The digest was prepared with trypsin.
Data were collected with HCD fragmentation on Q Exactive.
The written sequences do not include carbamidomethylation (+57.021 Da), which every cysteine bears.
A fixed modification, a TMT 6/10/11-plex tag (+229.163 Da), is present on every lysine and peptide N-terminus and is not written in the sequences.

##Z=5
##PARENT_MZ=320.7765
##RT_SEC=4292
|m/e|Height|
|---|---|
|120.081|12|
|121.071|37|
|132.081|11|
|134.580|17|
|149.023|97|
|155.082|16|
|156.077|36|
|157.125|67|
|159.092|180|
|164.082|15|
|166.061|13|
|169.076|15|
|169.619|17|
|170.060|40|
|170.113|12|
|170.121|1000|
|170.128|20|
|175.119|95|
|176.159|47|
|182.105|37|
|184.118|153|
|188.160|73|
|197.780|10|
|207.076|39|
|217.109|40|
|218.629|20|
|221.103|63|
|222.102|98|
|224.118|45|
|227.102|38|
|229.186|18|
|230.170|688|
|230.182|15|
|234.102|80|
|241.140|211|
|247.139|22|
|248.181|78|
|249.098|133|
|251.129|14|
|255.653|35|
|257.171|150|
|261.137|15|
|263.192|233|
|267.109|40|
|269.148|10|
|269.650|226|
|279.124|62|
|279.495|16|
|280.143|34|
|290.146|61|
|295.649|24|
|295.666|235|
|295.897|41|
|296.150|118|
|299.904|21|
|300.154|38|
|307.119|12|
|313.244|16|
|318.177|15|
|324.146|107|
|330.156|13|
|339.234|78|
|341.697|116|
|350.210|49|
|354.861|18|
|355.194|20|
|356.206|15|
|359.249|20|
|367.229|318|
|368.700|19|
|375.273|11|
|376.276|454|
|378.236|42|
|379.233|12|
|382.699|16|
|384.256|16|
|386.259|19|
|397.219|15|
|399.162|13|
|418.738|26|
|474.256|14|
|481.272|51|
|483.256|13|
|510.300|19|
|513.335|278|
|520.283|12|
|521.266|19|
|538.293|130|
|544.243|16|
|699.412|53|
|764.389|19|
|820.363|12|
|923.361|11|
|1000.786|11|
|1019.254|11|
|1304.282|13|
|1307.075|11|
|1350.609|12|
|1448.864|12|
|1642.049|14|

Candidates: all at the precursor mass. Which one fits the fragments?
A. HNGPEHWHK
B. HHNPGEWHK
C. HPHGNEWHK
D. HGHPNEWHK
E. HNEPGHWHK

Which one? A, HNGPEHWHK.

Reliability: 99%
Ions assigned:
* 376.276 = y(1)+
* 513.335 = y(2)+
* 257.171 = y(2)++
* 699.412 = y(3)+
* 350.210 = y(3)++
* 418.738 = y(4)++
* 279.495 = y(4)+++
* 483.256 = y(5)++
* 354.861 = y(6)+++
* 367.229 = b(1)+
* 184.118 = b(1)++
* 481.272 = b(2)+
* 241.140 = b(2)++
* 538.293 = b(3)+
* 269.650 = b(3)++
* 318.177 = b(4)++
* 764.389 = b(5)+
* 382.699 = b(5)++
* 359.249 = y(1)-NH3+
* 341.697 = y(3)-NH3++
* 474.256 = y(5)-H2O++
* 520.283 = b(3)-H2O+
* 521.266 = b(3)-NH3+
* 261.137 = b(3)-NH3++
* 339.234 = a(1)+
* 510.300 = a(3)+
* 159.092 = imm. W
* 230.170 = intact tag
* 355.194 = y(6)+++ M+1